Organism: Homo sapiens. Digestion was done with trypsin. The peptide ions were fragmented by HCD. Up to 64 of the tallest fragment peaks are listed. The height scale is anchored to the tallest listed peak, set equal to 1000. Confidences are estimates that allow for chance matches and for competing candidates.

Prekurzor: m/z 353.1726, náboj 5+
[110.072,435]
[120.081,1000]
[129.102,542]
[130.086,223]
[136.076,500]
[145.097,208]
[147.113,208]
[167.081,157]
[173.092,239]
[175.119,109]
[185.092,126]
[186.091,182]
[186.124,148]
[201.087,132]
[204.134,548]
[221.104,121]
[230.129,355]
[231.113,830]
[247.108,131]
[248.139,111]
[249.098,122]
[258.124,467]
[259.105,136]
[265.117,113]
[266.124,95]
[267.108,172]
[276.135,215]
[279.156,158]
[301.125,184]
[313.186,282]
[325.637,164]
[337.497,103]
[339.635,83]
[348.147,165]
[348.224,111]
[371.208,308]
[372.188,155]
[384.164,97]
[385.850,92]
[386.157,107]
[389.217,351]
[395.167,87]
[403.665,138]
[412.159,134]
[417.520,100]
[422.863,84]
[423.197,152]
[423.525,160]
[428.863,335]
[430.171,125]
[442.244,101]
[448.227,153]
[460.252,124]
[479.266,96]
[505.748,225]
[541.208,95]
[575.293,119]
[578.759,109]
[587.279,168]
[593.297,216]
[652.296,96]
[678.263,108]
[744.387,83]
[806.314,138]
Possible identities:
- QFLAEYHEHQM[Oxidation]KGK	0.99
Precursor error: -2.2 ppm; Explained intensity: 57%; Cleavages seen: 10 of 13; Species: Homo sapiens; Measured neutral mass: 1760.827 Da; Order taken from the database: Q1-F2, H7-E8, M11-K12
Peaks accounted for:
[110.072,435] immonium H
[120.081,1000] immonium F
[129.102,542] y1-H2O
[130.086,223] y1-NH3
[136.076,500] immonium Y
[145.097,208] unknown
[147.113,208] y1
[167.081,157] unknown
[173.092,239] internal-AE-CO
[175.119,109] unknown
[185.092,126] unknown
[186.091,182] unknown
[186.124,148] y2-H2O
[201.087,132] internal-AE
[204.134,548] y2
[221.104,121] unknown
[230.129,355] unknown
[231.113,830] unknown
[247.108,131] unknown
[248.139,111] a2
[249.098,122] internal-HE-H2O
[258.124,467] b2-H2O
[259.105,136] b2-NH3
[265.117,113] unknown
[266.124,95] internal-HQ
[267.108,172] internal-HE
[276.135,215] b2
[279.156,158] unknown
[301.125,184] unknown
[313.186,282] unknown
[325.637,164] unknown
[337.497,103] y8³⁺
[339.635,83] unknown
[348.147,165] unknown
[348.224,111] unknown
[371.208,308] b3-H2O
[372.188,155] b3-NH3
[384.164,97] unknown
[385.850,92] b9³⁺
[386.157,107] unknown
[389.217,351] b3
[395.167,87] internal-EHQ
[403.665,138] unknown
[412.159,134] unknown
[417.520,100] unknown
[422.863,84] unknown
[423.197,152] unknown
[423.525,160] unknown
[428.863,335] unknown
[430.171,125] internal-EYH
[442.244,101] b4-H2O
[448.227,153] unknown
[460.252,124] b4
[479.266,96] y4
[505.748,225] y8²⁺
[541.208,95] unknown
[575.293,119] unknown
[578.759,109] y9-NH3²⁺
[587.279,168] y9²⁺
[593.297,216] unknown
[652.296,96] unknown
[678.263,108] unknown
[744.387,83] y6
[806.314,138] unknown